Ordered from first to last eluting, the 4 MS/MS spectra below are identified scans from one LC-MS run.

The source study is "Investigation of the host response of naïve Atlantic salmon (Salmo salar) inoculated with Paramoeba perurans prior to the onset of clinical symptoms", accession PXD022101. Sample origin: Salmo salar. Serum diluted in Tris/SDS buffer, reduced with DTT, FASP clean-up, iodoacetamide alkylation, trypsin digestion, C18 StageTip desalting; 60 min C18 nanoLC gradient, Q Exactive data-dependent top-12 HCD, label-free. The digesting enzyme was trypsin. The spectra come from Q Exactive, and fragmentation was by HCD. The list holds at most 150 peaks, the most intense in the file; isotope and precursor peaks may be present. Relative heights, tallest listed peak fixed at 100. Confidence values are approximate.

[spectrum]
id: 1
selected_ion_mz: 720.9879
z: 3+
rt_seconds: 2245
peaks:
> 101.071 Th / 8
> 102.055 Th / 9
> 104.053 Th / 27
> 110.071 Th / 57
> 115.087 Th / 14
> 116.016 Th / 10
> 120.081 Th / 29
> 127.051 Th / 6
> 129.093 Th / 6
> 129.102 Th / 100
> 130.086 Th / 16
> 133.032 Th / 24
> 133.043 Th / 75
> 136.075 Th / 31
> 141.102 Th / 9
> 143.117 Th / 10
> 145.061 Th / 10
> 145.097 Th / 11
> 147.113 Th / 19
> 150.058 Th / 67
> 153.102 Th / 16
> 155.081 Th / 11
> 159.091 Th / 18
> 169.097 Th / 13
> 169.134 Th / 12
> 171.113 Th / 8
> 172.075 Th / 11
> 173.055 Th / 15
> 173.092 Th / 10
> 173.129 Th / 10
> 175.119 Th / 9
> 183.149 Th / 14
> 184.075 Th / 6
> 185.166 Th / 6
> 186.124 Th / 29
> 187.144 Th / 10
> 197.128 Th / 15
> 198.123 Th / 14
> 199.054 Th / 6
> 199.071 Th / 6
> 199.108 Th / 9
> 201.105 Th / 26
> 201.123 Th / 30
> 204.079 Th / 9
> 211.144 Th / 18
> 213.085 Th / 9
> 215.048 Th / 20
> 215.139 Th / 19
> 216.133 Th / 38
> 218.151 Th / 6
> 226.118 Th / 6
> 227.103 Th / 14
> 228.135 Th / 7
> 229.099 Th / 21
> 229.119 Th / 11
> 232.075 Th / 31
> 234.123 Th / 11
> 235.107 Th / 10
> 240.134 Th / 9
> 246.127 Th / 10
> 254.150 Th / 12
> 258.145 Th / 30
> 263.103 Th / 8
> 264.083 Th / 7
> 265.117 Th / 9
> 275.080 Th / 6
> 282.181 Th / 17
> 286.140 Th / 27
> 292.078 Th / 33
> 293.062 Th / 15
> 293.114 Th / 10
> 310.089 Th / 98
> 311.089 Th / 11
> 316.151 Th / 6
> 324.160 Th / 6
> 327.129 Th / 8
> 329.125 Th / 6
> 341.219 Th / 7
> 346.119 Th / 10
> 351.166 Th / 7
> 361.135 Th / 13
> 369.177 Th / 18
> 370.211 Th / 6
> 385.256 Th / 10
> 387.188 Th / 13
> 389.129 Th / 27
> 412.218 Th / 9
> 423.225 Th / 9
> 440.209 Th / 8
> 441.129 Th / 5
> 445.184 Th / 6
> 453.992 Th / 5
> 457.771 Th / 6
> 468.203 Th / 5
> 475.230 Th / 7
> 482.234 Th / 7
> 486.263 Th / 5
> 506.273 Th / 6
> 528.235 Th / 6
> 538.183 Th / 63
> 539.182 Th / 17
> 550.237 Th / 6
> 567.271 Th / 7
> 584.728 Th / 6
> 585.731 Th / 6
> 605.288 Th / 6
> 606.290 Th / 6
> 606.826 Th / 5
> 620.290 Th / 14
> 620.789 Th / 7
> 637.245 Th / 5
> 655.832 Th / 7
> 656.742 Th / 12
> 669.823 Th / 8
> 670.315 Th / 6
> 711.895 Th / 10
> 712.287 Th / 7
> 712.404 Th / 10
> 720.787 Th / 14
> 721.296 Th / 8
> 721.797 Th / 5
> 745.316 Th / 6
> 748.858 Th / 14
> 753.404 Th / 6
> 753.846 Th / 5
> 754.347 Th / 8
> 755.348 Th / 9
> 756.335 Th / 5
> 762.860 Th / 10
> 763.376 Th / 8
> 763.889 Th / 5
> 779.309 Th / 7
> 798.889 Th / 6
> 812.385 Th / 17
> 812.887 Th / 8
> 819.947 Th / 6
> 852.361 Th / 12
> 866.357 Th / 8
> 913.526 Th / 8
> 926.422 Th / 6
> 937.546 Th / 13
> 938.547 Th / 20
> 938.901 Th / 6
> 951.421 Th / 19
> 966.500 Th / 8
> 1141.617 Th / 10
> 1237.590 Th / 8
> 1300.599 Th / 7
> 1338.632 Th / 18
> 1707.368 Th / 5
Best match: DGITASKPEGTGWSHVPMC(+57.02)M
Confidence: 90%
Molecular formula: C91H141N25O30S3
Theoretical neutral mass: 2159.9438 Da
From protein: Fish-egg lectin isoform X1 (fel, A0ABM3F1X3)
Residues: 210-229
Organism: Salmo salar
Peak annotations: y2 310.089 | Imm-C(cam) 133.043 | y1 150.058 | y4 538.183 | Imm-H 110.071 | y2-H2O 292.078 | a3 258.145 | internal-PMC(+57.02) 389.129 | b3 286.140 | Imm-M 104.053 | Imm-W 159.091 | b4-H2O 369.177 | b16++ 812.385 | y4 isotope 539.182 | b2 173.055 | b4 387.188 | y15++ 852.361 | y2 isotope 311.089 | b15++ 762.860 | a2 145.061 | Imm-E 102.055 | internal-KPEG 412.218 | b16++ isotope 812.887 | b15-NH3++ 754.347 | b5-H2O 440.209 | b13 1300.599 | y5 637.245 | b15-H2O++ 753.846 | y3 441.129

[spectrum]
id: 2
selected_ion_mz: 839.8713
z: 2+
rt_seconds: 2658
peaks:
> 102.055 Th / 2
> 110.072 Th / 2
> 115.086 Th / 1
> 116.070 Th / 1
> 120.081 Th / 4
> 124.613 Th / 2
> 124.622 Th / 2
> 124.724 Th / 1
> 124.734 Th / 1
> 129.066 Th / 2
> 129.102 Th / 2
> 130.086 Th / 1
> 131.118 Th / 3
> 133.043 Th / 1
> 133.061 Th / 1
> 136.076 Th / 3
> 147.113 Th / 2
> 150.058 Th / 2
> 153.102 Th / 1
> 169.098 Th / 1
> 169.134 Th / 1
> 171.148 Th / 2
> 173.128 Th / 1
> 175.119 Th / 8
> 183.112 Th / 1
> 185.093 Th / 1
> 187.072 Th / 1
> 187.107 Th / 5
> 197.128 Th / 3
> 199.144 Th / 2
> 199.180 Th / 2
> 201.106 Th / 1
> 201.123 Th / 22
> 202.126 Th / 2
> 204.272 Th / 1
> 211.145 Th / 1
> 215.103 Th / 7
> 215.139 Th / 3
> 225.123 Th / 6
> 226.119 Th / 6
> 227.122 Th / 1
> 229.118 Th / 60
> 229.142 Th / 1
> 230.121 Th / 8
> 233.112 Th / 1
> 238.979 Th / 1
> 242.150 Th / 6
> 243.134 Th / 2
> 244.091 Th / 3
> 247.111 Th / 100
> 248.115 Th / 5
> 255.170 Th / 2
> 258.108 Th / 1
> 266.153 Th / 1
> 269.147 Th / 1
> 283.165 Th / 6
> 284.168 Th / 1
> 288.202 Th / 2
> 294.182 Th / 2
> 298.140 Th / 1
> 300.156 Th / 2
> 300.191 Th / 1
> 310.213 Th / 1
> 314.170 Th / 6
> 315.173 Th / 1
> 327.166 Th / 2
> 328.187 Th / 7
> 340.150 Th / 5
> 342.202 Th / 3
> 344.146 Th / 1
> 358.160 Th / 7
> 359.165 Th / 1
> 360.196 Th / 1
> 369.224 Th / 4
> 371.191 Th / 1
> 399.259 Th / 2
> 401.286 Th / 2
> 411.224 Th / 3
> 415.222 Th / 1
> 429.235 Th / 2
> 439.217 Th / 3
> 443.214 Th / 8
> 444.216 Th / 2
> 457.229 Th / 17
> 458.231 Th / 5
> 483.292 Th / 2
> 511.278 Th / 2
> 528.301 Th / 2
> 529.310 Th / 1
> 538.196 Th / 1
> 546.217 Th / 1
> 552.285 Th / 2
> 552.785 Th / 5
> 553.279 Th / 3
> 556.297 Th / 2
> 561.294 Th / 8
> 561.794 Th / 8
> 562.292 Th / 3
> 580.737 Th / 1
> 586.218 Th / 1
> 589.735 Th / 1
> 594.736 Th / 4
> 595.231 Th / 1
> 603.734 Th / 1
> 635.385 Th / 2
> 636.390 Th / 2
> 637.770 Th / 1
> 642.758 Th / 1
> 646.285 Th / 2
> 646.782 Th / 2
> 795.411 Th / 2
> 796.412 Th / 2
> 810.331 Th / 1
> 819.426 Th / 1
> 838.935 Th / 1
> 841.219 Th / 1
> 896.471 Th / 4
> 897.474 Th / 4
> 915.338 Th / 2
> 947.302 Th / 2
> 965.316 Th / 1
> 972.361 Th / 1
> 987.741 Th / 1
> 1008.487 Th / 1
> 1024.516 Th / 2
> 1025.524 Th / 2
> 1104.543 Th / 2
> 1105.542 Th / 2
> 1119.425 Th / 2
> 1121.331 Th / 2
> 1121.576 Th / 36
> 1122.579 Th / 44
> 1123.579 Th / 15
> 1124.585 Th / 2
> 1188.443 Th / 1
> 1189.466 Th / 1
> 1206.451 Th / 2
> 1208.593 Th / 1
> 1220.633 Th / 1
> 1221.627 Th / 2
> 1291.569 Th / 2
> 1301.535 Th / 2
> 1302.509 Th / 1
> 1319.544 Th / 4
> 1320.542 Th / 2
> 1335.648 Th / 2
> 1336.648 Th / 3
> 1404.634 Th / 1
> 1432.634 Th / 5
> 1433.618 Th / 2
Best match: LQEC(+57.02)C(+57.02)SHGFSLIPM
Confidence: 99%
Molecular formula: C71H111N19O22S3
Theoretical neutral mass: 1677.7313 Da
From protein: Complement C4 (LOC106573398, A0ABM3EVL7)
Residues: 679-692
Organism: Salmo salar
Peak annotations: y2 247.111 | b2 242.150 | b2-NH3 225.123 | b12 1432.634 | y2 isotope 248.115 | b10-H2O++ 594.736 | Imm-F 120.081 | b11 1319.544 | b10 1206.451 | b9 1119.425 | b11-H2O 1301.535 | y1 150.058 | Imm-E 102.055 | Imm-H 110.072 | b7 915.338 | b11 isotope 1320.542 | b10-H2O 1188.443 | b8 972.361 | b11-NH3 1302.509 | b3 371.191 | b10-NH3++ 595.231 | b10++ 603.734 | Imm-C(cam) 133.043 | y3 360.196 | a12 1404.634

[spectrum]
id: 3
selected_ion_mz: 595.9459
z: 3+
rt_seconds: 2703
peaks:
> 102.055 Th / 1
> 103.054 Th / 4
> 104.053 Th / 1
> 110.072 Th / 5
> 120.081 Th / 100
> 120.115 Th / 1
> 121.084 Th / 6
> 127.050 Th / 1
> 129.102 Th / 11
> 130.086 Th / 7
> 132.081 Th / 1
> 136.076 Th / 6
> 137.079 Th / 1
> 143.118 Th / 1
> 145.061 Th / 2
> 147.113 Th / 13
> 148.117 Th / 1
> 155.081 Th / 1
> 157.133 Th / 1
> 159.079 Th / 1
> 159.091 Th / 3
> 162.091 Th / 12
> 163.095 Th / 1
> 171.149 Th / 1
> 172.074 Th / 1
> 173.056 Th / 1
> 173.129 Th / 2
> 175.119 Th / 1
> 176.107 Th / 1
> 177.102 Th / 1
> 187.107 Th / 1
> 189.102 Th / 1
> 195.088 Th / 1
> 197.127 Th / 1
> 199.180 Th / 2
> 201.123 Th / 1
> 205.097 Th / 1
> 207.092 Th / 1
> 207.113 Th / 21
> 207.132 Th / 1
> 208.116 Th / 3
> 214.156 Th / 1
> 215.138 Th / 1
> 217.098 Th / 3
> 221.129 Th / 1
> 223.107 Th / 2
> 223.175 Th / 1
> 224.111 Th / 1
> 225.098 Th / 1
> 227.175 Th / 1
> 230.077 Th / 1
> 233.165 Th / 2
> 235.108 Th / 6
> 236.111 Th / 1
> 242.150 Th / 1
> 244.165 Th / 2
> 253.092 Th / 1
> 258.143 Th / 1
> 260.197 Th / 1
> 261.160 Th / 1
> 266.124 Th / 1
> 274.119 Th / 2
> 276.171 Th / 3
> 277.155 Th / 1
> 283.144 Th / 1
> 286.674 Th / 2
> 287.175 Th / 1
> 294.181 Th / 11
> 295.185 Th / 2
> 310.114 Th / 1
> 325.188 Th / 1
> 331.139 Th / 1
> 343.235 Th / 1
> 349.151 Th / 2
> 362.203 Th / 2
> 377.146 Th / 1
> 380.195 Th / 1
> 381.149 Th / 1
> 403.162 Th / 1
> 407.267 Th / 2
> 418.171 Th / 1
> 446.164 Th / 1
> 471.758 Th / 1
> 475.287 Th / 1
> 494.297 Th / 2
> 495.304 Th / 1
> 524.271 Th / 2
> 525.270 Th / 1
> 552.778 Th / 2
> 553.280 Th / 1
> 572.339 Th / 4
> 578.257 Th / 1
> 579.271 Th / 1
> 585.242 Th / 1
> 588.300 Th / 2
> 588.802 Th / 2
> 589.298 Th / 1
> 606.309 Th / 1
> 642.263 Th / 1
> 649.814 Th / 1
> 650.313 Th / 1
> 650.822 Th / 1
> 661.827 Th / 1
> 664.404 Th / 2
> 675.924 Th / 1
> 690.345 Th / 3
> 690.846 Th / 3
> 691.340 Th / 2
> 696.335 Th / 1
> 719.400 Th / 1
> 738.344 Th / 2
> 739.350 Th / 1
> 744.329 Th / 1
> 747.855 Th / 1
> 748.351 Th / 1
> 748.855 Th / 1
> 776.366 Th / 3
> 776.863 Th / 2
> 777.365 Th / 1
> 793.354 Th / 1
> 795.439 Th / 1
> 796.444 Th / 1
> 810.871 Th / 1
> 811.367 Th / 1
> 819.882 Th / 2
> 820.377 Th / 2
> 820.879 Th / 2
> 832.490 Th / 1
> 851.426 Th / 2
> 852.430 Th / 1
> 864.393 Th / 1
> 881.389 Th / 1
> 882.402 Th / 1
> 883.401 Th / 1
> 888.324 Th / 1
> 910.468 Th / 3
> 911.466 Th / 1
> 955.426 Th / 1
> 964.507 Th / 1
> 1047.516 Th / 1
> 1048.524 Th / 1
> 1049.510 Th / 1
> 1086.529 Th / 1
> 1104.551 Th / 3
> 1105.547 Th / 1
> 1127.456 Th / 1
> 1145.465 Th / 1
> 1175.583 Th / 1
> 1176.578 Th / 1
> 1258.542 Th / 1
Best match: FSGN(+0.98)GFAGHDMGLSIFK
Confidence: 98%
Molecular formula: C81H116N20O24S
Theoretical neutral mass: 1784.8192 Da
From protein: Complement C1q-like protein 2 (LOC106609001, A0A1S3SEM2)
Residues: 131-147
Organism: Salmo salar
Peak annotations: Imm-F 120.081 | a2 207.113 | y1 147.113 | y2 294.181 | y1-H2O 129.102 | y1-NH3 130.086 | b2 235.108 | Imm-F isotope 121.084 | Imm-H 110.072 | y8 910.468 | y13++ isotope 690.846 | y15++ 776.366 | y10 1104.551 | a2 isotope 208.116 | y13++ 690.345 | y2-H2O 276.171 | b2-H2O 217.098 | y15++ isotope 776.863 | y16++ 819.882 | y9++ 524.271 | y11++ isotope 588.802 | b3-H2O 274.119 | y11++ 588.300 | y16++ isotope 820.377 | internal-SG 145.061 | y4 494.297 | internal-IF-CO 233.165 | y10++ 552.778 | y16++ 2nd isotope 820.879 | y3 407.267 | y6 664.404 | y2 isotope 295.185 | internal-LS-CO 173.129 | y8 isotope 911.466 | y14++ 747.855 | y7 795.439 | y14++ isotope 748.351 | y11 1175.583 | y16-H2O++ isotope 811.367 | internal-LS 201.123 | y12++ 661.827 | internal-GHD 310.114 | y15++ 2nd isotope 777.365 | internal-AGHD 381.149 | internal-GH 195.088 | y14++ 2nd isotope 748.855 | internal-SG-H2O 127.050 | y10 isotope 1105.547 | y7 isotope 796.444 | b2 isotope 236.111 | internal-IF 261.160 | internal-HD 253.092 | y11 isotope 1176.578 | internal-GF 205.097 | y16-H2O++ 810.871 | y10++ isotope 553.280 | b5-H2O 446.164 | y1 isotope 148.117 | internal-GN(+0.98)G 230.077 | y4 isotope 495.304 | internal-GLS 258.143 | Imm-M 104.053 | internal-AGH 266.124 | y10-H2O 1086.529 | internal-GN(+0.98) 173.056 | internal-GF-CO 177.102 | y2-NH3 277.155 | internal-HD-CO 225.098 | internal-GN(+0.98)GF 377.146

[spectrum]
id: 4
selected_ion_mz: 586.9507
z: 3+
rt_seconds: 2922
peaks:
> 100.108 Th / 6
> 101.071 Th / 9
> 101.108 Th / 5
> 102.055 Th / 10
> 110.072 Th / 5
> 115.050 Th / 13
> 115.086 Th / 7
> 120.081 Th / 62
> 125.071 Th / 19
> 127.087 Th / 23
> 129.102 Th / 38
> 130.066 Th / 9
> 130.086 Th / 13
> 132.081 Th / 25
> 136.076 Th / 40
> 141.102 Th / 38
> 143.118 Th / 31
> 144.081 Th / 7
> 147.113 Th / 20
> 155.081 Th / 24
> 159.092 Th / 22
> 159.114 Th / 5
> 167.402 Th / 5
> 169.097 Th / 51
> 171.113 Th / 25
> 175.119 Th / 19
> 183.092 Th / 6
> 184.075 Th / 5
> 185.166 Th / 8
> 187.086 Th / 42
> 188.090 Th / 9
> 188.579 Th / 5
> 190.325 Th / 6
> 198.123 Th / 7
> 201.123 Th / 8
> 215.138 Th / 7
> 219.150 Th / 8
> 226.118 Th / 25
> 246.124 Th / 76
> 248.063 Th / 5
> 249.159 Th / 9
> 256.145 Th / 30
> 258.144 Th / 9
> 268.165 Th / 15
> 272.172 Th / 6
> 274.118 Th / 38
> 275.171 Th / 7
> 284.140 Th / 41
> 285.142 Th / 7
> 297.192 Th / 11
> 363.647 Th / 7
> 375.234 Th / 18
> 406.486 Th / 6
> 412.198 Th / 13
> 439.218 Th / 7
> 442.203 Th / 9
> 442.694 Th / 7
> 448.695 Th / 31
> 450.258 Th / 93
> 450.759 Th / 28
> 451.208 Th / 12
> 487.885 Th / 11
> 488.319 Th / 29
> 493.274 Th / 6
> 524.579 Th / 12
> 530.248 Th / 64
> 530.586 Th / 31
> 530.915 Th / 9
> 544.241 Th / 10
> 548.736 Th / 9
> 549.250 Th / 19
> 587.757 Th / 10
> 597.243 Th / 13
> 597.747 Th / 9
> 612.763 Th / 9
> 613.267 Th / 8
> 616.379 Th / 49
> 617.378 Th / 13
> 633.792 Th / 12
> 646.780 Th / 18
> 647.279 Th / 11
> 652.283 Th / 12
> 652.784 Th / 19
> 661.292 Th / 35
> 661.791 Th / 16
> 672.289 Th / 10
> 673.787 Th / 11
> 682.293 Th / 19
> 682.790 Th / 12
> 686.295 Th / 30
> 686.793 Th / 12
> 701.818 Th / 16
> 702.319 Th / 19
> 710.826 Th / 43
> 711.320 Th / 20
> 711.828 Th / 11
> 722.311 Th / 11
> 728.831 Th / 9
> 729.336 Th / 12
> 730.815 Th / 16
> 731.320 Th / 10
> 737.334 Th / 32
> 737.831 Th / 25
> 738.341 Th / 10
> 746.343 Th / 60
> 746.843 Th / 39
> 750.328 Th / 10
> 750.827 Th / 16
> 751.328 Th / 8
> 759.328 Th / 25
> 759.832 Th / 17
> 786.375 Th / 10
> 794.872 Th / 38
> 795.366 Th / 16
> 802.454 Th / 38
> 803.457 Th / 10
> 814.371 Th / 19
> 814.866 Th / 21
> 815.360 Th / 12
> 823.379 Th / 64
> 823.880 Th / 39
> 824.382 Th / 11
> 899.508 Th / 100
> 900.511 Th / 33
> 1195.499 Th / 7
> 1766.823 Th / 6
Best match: LGPAVFSADIQEAFQK + a calcium ion in place of two protons (+37.947 Da) (site open)
Confidence: 90%
Peak annotations: y15++ 823.379 | y14+++ 530.248 | Imm-F 120.081 | y13++ 746.343 | y12++ 710.826 | y13++ isotope 746.843 | y15++ isotope 823.880 | y1-H2O 129.102 | y14++ 794.872 | y11++ 661.292 | y13-H2O++ 737.334 | y14+++ isotope 530.586 | a2 143.118 | b2 171.113 | y13-H2O++ isotope 737.831 | internal-GPA 226.118 | y15-H2O++ isotope 814.866 | y1 147.113 | y15-H2O++ 814.371 | y11-H2O++ isotope 652.784 | y12-H2O++ isotope 702.319 | y11++ isotope 661.791 | y12-H2O++ 701.818 | b3 268.165 | y1-NH3 130.086 | y11-H2O++ 652.283 | y7++ 451.208 | y15++ 2nd isotope 824.382 | y9++ 544.241 | y7-H2O++ 442.203 | Imm-Q 101.071 | y2-NH3 258.144 | y7-NH3++ 442.694 | y2 275.171 | y4 493.274 | Imm-K 101.108